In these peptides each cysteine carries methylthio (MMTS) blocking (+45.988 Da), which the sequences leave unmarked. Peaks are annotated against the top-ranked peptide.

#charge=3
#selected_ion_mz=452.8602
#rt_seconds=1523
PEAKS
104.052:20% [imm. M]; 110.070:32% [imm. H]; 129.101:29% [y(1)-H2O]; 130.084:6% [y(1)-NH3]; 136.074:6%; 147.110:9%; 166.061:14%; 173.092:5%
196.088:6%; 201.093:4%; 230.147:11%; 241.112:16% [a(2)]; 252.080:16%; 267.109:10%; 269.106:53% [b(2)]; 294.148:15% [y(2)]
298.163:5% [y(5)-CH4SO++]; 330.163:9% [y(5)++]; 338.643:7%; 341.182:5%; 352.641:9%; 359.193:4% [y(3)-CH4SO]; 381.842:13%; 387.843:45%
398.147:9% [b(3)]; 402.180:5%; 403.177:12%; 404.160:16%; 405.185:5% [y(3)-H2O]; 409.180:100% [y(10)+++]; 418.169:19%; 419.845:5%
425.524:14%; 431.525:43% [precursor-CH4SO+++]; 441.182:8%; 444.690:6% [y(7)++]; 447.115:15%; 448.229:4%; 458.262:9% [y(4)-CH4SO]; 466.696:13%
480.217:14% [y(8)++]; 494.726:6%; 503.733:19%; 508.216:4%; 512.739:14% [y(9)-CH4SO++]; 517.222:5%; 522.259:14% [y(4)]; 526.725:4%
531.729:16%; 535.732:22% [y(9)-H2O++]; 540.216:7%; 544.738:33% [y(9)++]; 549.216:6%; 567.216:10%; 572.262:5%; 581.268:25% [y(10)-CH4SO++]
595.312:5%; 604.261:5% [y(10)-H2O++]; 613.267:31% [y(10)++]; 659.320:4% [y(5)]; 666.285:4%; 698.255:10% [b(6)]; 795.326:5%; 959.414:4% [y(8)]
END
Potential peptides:
  MHEANDHVEM(+15.99)K - 99%
PTMs: oxidation on M10 | Formula: C54H85N17O20S2 | Theoretical neutral mass: 1355.5598 Da | Explained intensity: 59% | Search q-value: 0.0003 | Protein match: F-BAR domain-containing protein (HPBE_LOCUS9834, A0A3P7ZEG5) | Residues: 496-506 | Protein's organism: Heligmosomoides polygyrus | Neutral mass: 1355.559 Da

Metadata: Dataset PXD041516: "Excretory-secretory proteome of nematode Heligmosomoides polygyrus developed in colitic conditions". Origin (species): Heligmosomoides polygyrus bakeri. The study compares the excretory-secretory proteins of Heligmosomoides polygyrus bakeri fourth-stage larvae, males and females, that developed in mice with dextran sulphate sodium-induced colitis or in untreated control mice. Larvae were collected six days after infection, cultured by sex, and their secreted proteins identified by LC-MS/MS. Recorded for this sample: material: excretory-secretory products; time: L4 stage (6 days post infection). The peptides come from proteins digested with trypsin. Instrument: LTQ Orbitrap Elite.